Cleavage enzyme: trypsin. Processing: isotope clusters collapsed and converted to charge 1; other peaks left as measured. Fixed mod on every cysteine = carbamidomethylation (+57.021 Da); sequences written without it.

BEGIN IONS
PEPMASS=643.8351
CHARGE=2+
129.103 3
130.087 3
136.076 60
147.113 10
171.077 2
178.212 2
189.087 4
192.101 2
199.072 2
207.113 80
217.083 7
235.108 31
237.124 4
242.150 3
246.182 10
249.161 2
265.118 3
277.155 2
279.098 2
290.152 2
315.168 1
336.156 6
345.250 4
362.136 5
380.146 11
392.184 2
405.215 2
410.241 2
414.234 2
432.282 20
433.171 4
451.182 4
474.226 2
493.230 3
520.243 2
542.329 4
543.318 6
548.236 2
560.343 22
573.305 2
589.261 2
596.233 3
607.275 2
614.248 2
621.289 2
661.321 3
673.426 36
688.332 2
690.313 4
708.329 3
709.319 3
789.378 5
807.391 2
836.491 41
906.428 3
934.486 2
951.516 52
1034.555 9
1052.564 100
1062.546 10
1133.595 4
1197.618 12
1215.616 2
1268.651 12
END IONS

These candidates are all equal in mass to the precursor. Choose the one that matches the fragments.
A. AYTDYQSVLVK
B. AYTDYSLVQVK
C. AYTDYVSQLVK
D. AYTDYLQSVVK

D; AYTDYLQSVVK.

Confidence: 99%
Assigned peaks:
129.103  y1-H2O+
130.087  y1-NH3+
136.076  imm. Y
147.113  y1+
189.087  int TD-CO
199.072  int TD-H2O
207.113  a2+
217.083  int TD
235.108  b2+
237.124  int YT-CO
242.150  int LQ
246.182  y2+
249.161  int YL-CO
265.118  int YT
277.155  int YL
279.098  int DY
315.168  int QSV
336.156  b3+
345.250  y3+
362.136  int YTD-H2O
380.146  int YTD
392.184  int DYL
405.215  int YLQ
414.234  int QSVV
432.282  y4+
433.171  b4-H2O+
451.182  b4+
493.230  int TDYL
520.243  int DYLQ
542.329  y5-H2O+
543.318  y5-NH3+
560.343  y5+
596.233  b5-H2O+
614.248  b5+
673.426  y6+
709.319  b6-H2O+
836.491  y7+
934.486  y8-NH3+
951.516  y8+
1034.555  y9-H2O+
1052.564  y9+
1197.618  y10-H2O+